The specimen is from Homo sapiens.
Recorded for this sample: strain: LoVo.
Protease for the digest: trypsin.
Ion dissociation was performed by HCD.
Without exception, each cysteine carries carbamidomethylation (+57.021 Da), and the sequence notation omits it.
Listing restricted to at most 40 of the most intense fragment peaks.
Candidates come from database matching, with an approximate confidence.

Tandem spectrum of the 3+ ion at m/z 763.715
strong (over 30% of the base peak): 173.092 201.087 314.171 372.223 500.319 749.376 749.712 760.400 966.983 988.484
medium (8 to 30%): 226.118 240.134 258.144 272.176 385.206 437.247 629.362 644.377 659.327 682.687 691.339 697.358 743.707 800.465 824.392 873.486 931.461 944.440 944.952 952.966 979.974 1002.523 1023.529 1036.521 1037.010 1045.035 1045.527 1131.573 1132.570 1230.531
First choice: AEIASK(+43.01)EKEEEELMEKPQK, probability 55%; alternatively AEIASKEK(+43.01)EEEELMEKPQK, probability 40%
Taxon: Homo sapiens
Assigned peaks (first sequence): y3 at 372.223, y4 at 500.319, y5 at 629.362, y6 at 760.400, y7 at 873.486, y7++ at 437.247, y8 at 1002.523, y9 at 1131.573, y15++ at 952.966, y16++ at 988.484, y16+++ at 659.327, y17++ at 1045.035, b2 at 201.087, b3 at 314.171, b4 at 385.206, y2-NH3 at 258.144, y16-NH3++ at 979.974, y17-NH3++ at 1036.521, a2 at 173.092, internal PQ at 226.118, y17++ M+1 at 1045.527, y9 M+1 at 1132.570